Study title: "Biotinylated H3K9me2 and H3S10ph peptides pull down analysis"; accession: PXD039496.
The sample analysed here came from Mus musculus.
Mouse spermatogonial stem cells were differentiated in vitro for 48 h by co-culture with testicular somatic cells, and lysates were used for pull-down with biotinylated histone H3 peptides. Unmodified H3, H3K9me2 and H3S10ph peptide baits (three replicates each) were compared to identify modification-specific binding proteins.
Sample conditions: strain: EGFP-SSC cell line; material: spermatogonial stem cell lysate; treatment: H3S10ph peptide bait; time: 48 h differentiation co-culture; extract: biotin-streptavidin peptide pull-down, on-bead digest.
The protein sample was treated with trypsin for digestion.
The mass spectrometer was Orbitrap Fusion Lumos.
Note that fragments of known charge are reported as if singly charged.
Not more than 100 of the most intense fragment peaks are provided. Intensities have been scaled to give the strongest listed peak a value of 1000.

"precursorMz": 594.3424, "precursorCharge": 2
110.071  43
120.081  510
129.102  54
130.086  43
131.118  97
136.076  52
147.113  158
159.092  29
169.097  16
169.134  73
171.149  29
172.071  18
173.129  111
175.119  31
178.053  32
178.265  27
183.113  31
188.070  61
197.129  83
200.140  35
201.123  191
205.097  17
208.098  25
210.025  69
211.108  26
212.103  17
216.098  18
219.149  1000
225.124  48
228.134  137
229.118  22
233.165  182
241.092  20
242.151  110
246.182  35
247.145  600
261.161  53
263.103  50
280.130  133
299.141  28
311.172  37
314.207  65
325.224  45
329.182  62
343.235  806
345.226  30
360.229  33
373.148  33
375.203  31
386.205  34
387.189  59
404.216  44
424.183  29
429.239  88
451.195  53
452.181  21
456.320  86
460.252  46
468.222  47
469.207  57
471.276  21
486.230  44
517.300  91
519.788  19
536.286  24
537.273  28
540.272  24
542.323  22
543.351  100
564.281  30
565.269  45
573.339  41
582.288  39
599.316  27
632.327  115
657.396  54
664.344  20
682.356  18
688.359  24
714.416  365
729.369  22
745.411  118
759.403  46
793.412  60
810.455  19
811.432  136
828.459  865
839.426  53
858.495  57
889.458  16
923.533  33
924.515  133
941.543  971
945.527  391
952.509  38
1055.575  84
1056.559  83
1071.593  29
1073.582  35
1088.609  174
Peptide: VFLNGNSLPVK [99%]
PTMs: none
Molecular formula: C55H90N14O15
Calculated mass: 1186.6710 Da
Mass error: -0.6 ppm
Intensity explained: 69%
Backbone bonds with an ion: 10 of 10
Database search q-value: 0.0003
Source protein: DNA topoisomerase 2-alpha (Top2a, Q01320)
Residues: 254-264
Protein's organism: Mus musculus
Measured neutral mass: 1186.670 Da
Order not fixed by the main ion series: none
Fragment assignments:
* 120.081 = immonium F
* 129.102 = y1-H2O
* 130.086 = y1-NH3
* 147.113 = y1
* 169.134 = internal PV-CO
* 172.071 = internal NG
* 173.129 = internal SL-CO
* 183.113 = internal SL-H2O
* 197.129 = internal PV
* 200.140 = internal LN-CO
* 201.123 = internal SL
* 219.149 = a2
* 228.134 = internal LN
* 233.165 = internal FL-CO
* 246.182 = y2
* 247.145 = b2
* 261.161 = internal FL
* 325.224 = y3-H2O
* 343.235 = y3
* 360.229 = b3
* 373.148 = internal NGNS
* 375.203 = internal FLN
* 456.320 = y4
* 471.276 = y9(2+)
* 543.351 = y5
* 657.396 = y6
* 714.416 = y7
* 810.455 = y8-H2O
* 811.432 = y8-NH3
* 828.459 = y8
* 923.533 = y9-H2O
* 924.515 = y9-NH3
* 941.543 = y9
* 1071.593 = y10-NH3
* 1088.609 = y10